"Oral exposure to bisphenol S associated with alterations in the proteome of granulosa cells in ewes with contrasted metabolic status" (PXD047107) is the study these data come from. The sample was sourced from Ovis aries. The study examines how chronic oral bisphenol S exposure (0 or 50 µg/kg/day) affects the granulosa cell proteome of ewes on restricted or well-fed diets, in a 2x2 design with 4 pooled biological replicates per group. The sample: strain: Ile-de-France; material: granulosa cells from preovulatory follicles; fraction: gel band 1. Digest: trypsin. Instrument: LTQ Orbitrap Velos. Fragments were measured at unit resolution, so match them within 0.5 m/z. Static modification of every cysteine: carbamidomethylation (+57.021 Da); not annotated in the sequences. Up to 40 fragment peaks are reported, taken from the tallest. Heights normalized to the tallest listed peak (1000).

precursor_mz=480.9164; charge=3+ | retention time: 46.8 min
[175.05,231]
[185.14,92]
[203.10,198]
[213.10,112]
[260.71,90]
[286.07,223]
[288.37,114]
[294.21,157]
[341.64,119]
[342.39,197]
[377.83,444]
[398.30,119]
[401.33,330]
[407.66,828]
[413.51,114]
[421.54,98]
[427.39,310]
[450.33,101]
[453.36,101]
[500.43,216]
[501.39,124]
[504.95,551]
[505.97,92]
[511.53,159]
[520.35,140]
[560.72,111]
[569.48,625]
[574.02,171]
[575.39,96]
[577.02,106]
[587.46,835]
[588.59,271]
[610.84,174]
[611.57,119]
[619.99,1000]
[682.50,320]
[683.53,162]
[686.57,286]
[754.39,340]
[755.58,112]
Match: DSTEAAAIAEHVVK
Reliability: confident
Other candidates: none
Modified residues: none
Calculated monoisotopic mass: 1439.7256 Da
Explained intensity: 36%
Bond coverage: 6 of 13
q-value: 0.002
From protein: Protein disulfide-isomerase A4 (JEQ12_015860, A0A6P7E144)
Species: Ovis aries
Measured neutral mass: 1439.727 Da
Residues the ladder does not order: D1-S2, A9-K14
Peak identities: 175.05 a2+; 185.14 b2-H2O+; 203.10 b2+; 286.07 b3-H2O+; 398.30 y7++; 504.95 y10++; 569.48 y11++; 575.39 b6+; 619.99 y12++; 682.50 y6+; 683.53 y6+ 13C